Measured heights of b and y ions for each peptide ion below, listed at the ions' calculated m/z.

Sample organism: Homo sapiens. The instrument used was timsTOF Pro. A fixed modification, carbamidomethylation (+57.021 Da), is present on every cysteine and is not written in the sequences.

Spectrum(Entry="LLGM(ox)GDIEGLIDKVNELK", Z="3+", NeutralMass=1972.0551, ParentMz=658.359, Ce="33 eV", masses=[227.175, 260.197, 284.197, 389.239, 423.240, 479.782, 503.282, 564.835, 602.351, 603.281, 629.356, 685.898, 730.446, 771.922, 845.407, 845.440, 845.473, 857.440, 873.951, 930.493, 958.557, 1071.641, 1128.662, 1257.705, 1370.789], heights=[100, 27, 58, 86, 74, 58, 31, 70, 91, 50, 56, 44, 25, 43, 12, 55, 50, 51, 99, 37, 53, 10, 23, 62, 23], annotation=["b2", "y2", "b3", "y3", "y7²⁺", "y8²⁺", "y4", "y10²⁺", "y5", "b6", "y11²⁺", "y12²⁺", "y6", "y14²⁺", "b8", "y15²⁺", "y7", "b16²⁺", "y16²⁺", "y17²⁺", "y8", "y9", "y10", "y11", "y12"])

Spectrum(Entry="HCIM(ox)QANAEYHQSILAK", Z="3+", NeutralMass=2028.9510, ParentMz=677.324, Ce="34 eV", masses=[218.150, 279.612, 298.097, 331.234, 343.641, 379.160, 398.737, 411.181, 436.181, 471.700, 480.269, 531.350, 544.790, 558.216, 580.309, 617.753, 637.330, 659.409, 672.849, 686.275, 686.282, 736.878, 750.311, 757.312, 793.827, 796.468, 810.396, 850.369, 866.938, 871.355, 906.911, 942.392, 942.430, 946.953, 959.531, 1071.435, 1088.573, 1159.611, 1234.498, 1273.654, 1371.557], heights=[41, 47, 100, 14, 48, 46, 56, 59, 25, 53, 66, 37, 12, 43, 20, 20, 14, 27, 23, 60, 16, 19, 31, 28, 44, 98, 24, 41, 28, 21, 22, 23, 21, 18, 9, 22, 10, 3, 3, 3, 8], annotation=["y2", "b4²⁺", "b2", "y3", "b5²⁺", "b6²⁺", "y7²⁺", "b3", "b7²⁺", "b8²⁺", "y8²⁺", "y5", "y9²⁺", "b4", "y10²⁺", "b10²⁺", "y11²⁺", "y6", "y12²⁺", "b5", "b11²⁺", "y13²⁺", "b12²⁺", "b6", "b13²⁺", "y7", "y14²⁺", "b14²⁺", "y15²⁺", "b7", "b15²⁺", "b8", "b16²⁺", "y16²⁺", "y8", "b9", "y9", "y10", "b10", "y11", "b11"])

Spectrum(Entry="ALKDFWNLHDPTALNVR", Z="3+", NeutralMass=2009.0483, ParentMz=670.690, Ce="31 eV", masses=[385.730, 388.230, 428.250, 511.773, 568.315, 575.319, 620.809, 625.336, 761.398, 770.452, 791.910, 811.920, 849.423, 885.479, 913.471, 918.476, 988.525, 1022.538, 1240.611], heights=[69, 60, 94, 85, 55, 50, 83, 15, 29, 62, 46, 67, 100, 16, 74, 74, 26, 14, 50], annotation=["y7²⁺", "y3", "b4", "y9²⁺", "y10²⁺", "b5", "b10²⁺", "y11²⁺", "b6", "y7", "y13²⁺", "b14²⁺", "y14²⁺", "y8", "y15²⁺", "b16²⁺", "b8", "y9", "b10"])

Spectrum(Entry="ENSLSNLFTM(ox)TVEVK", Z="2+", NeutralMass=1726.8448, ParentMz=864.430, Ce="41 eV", masses=[244.093, 246.181, 331.125, 375.224, 444.209, 474.292, 531.241, 575.340, 645.284, 722.375, 758.368, 823.423, 970.491, 1083.575, 1197.618, 1284.650, 1482.678], heights=[38, 100, 86, 51, 53, 65, 88, 35, 58, 48, 29, 74, 97, 47, 41, 18, 41], annotation=["b2", "y2", "b3", "y3", "b4", "y4", "b5", "y5", "b6", "y6", "b7", "y7", "y8", "y9", "y10", "y11", "b13"])

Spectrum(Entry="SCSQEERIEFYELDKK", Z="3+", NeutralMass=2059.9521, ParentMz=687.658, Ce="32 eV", masses=[248.070, 275.208, 335.102, 390.235, 398.216, 439.177, 503.319, 560.240, 592.203, 632.361, 670.864, 721.246, 735.385, 795.425, 799.907, 863.936, 877.347, 893.883, 907.452, 942.493, 1071.536, 1119.474, 1184.620, 1558.648], heights=[86, 45, 46, 62, 71, 94, 69, 65, 25, 87, 59, 46, 97, 74, 44, 100, 40, 44, 78, 53, 64, 57, 10, 42], annotation=["b2", "y2", "b3", "y3", "y6²⁺", "b7²⁺", "y4", "b9²⁺", "b5", "y5", "y10²⁺", "b6", "y11²⁺", "y6", "y12²⁺", "y13²⁺", "b7", "b14²⁺", "y14²⁺", "y7", "y8", "b9", "y9", "b12"])